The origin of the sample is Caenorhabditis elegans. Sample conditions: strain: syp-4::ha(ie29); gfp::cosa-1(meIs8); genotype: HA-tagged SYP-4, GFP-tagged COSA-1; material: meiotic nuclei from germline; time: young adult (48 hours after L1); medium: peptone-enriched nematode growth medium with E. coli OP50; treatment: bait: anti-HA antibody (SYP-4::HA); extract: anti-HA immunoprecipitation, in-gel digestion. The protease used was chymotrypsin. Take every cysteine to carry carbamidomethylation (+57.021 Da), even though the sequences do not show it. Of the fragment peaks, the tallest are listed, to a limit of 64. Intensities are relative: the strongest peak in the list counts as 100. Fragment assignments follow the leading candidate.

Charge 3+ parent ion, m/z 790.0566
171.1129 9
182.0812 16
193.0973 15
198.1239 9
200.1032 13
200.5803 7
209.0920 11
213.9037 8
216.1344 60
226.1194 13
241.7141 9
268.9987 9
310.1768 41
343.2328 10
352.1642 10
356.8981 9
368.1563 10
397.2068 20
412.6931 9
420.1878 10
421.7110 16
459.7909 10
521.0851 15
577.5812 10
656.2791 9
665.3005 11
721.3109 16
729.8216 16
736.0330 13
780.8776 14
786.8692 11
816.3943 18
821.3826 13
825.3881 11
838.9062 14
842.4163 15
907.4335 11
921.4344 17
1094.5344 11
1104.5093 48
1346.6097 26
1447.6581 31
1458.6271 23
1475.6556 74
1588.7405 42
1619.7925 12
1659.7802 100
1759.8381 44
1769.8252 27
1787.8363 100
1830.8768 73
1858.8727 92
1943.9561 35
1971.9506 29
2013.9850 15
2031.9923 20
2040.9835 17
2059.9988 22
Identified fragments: 182.0812 -> y1, 198.1239 -> internal-SK-H2O, 200.1032 -> internal-AQ, 216.1344 -> internal-SK, 310.1768 -> y2, 397.2068 -> y3, 421.7110 -> b7++, 665.3005 -> b11-NH3++, 729.8216 -> b12-NH3++, 825.3881 -> b7-NH3, 842.4163 -> b7, 921.4344 -> b16-NH3++, 1104.5093 -> b9, 1346.6097 -> b11, 1447.6581 -> a12, 1458.6271 -> b12-NH3, 1475.6556 -> b12, 1588.7405 -> b13, 1659.7802 -> b14, 1759.8381 -> a15, 1769.8252 -> b15-H2O, 1787.8363 -> b15, 1830.8768 -> a16, 1858.8727 -> b16, 1943.9561 -> a17, 1971.9506 -> b17, 2040.9835 -> b18-H2O
Matches:
1. EREVGRDFDNQEIAQAISKY	99%
Modifications: none
Formula: C101H158N30O36
Intensity explained: 73%
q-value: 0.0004
Observed mass: 2367.148 Da